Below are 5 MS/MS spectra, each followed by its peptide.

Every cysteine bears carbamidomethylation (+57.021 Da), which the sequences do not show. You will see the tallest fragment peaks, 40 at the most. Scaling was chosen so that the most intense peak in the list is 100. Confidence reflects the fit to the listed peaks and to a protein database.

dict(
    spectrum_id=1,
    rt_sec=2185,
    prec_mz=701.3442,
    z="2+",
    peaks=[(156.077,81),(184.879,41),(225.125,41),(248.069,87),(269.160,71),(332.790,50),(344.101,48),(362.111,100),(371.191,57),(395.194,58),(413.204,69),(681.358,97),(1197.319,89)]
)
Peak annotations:
| m/z | ion |
|---|---|
| 156.077 | y1 |
| 248.069 | b2 |
| 269.160 | y2 |
| 344.101 | b3-H2O |
| 362.111 | b3 |
| 413.204 | VPDT internal |
| 681.358 | y6 |
Match: CSNLFVPDTVIH
ID confidence: probable
PTMs: only the fixed ones; Theoretical neutral mass: 1400.6758 Da; Precursor mass error: -1.4 ppm; Observed mass: 1400.674 Da

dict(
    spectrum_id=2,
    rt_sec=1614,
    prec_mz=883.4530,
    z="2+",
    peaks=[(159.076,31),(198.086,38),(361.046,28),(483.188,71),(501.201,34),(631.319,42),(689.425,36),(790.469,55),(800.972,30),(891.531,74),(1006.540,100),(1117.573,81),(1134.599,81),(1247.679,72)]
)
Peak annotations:
| m/z | ion |
|---|---|
| 159.076 | b2 |
| 198.086 | b3-H2O |
| 501.201 | b6-NH3 |
| 689.425 | y6 |
| 790.469 | y7 |
| 1006.540 | y9 |
| 1117.573 | y10-NH3 |
| 1134.599 | y10 |
| 1247.679 | y11 |
Match: ASGTSNLQDTTTTNLIK picked at isotope +1
ID confidence: probable
PTMs: none; Theoretical neutral mass: 1763.8901 Da; Observed mass: 1764.891 Da (M+1 peak)

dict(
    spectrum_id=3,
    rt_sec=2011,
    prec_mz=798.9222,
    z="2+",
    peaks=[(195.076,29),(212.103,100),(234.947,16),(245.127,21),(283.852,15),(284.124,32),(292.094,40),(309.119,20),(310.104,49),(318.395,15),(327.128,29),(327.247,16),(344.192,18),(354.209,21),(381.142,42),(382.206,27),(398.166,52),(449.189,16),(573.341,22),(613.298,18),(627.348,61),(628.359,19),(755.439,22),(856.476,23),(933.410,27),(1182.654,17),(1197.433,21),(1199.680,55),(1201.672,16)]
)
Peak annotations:
| m/z | ion |
|---|---|
| 195.076 | b2-NH3 |
| 212.103 | b2 |
| 245.127 | PF internal |
| 284.124 | PDA internal |
| 309.119 | b3-H2O |
| 310.104 | b3-NH3 |
| 327.128 | b3 |
| 381.142 | b4-NH3 |
| 382.206 | PGNI internal |
| 398.166 | b4 |
| 573.341 | PFVTK internal |
| 627.348 | y6 |
| 755.439 | y7 |
| 856.476 | y8 |
| 1182.654 | y11-NH3 |
| 1199.680 | y11 |
Match: NPDAPFVTKPGNILN
ID confidence: probable
PTMs: none; Theoretical neutral mass: 1595.8308 Da; Precursor mass error: -0.6 ppm; Observed mass: 1595.830 Da

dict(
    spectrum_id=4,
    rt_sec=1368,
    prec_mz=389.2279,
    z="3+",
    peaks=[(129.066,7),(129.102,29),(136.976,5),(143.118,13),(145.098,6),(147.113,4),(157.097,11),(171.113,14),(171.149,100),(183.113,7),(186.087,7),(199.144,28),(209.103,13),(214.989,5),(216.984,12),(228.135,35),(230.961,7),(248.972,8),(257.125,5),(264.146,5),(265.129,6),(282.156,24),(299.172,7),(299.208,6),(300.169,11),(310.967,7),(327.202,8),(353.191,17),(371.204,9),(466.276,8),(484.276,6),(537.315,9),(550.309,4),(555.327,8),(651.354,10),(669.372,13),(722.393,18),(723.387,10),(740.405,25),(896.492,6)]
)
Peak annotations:
| m/z | ion |
|---|---|
| 129.066 | AG internal |
| 129.102 | y1-H2O |
| 143.118 | VA-CO internal |
| 147.113 | y1 |
| 157.097 | GV internal |
| 171.113 | VA internal |
| 171.149 | a2 |
| 186.087 | AN internal |
| 199.144 | b2 |
| 228.135 | VAG internal |
| 257.125 | ANA internal |
| 282.156 | y2-H2O |
| 299.172 | NAL internal |
| 299.208 | a4 |
| 300.169 | y2 |
| 327.202 | b4 |
| 371.204 | y3 |
| 466.276 | y4-H2O |
| 484.276 | y10++ |
| 555.327 | y5 |
| 669.372 | y6 |
| 723.387 | y7-NH3 |
| 740.405 | y7 |
| 896.492 | y9 |
Match: VVAGVANALAH[Oxidation]K
ID confidence: probable
PTMs: oxidation on H11; Theoretical neutral mass: 1164.6615 Da; Precursor mass error: +0.3 ppm; Observed mass: 1164.662 Da

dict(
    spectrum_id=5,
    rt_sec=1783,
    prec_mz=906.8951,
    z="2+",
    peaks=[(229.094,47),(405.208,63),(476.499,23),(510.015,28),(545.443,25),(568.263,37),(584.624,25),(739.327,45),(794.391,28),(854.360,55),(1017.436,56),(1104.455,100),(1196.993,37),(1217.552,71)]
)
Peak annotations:
| m/z | ion |
|---|---|
| 229.094 | NN internal |
| 405.208 | y4 |
| 568.263 | y5 |
| 739.327 | y7 |
| 854.360 | y8 |
| 1017.436 | y9 |
| 1104.455 | y10 |
| 1217.552 | y11 |
Match: YGNNFLSYN[Deamidated]GNYGSNK
ID confidence: probable
PTMs: deamidation on N9; Theoretical neutral mass: 1811.7751 Da; Precursor mass error: +0.3 ppm; Observed mass: 1811.776 Da

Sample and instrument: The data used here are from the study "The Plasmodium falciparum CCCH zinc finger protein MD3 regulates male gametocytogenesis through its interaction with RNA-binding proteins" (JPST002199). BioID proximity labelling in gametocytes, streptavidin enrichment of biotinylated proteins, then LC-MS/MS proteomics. The sample was digested using trypsin. Fragmentation: HCD.